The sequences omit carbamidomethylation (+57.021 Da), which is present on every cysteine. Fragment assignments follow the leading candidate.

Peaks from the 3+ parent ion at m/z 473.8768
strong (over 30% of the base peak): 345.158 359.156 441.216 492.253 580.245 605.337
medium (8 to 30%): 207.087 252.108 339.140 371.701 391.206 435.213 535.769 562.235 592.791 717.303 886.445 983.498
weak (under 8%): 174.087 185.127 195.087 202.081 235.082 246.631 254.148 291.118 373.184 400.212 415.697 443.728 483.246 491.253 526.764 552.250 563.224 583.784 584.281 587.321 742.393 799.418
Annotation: 185.127 -> y1 +R[+10.0083], 252.108 -> b2 +HN, 339.140 -> b3 +S, 580.245 -> b6 +PSG, 717.303 -> b7 +H, 359.156 -> b7++, 415.697 -> b8++ +L, 254.148 -> y2-H3PO4, 391.206 -> y3-H3PO4, 492.253 -> y4-H3PO4, 246.631 -> y4-H3PO4++, 605.337 -> y5-H3PO4, 742.393 -> y6-H3PO4, 371.701 -> y6-H3PO4++, 799.418 -> y7-H3PO4, 400.212 -> y7-H3PO4++, 886.445 -> y8-H3PO4, 443.728 -> y8-H3PO4++, 983.498 -> y9-H3PO4, 535.769 -> y10-H3PO4++, 592.791 -> y11-H3PO4++, 235.082 -> b2-NH3, 562.235 -> b6-H2O, 563.224 -> b6-NH3, 552.250 -> a6, 441.216 -> precursor-H3PO4+++, 174.087 -> int NS-CO, 195.087 -> int GH, 202.081 -> int NS
Candidate peptides:
#1 HNSPSGHLTHS[+79.9663]R[+10.0083] (0.98)
Modified residues: phosphorylation on S11 and a heavy SILAC label on R12; Molecular formula: C48[13C]6H85N18[15N]4O21P; Calculated monoisotopic mass: 1418.6080 Da; Precursor mass error: +0.4 ppm; Intensity explained: 82%; Bonds covered: 6 of 11; Protein: Testis-expressed protein 2 (TEX2, Q8IWB9); Location: 734-745; Precursor neutral mass: 1418.609 Da

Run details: Material from Homo sapiens was analysed. Measured on Orbitrap Fusion.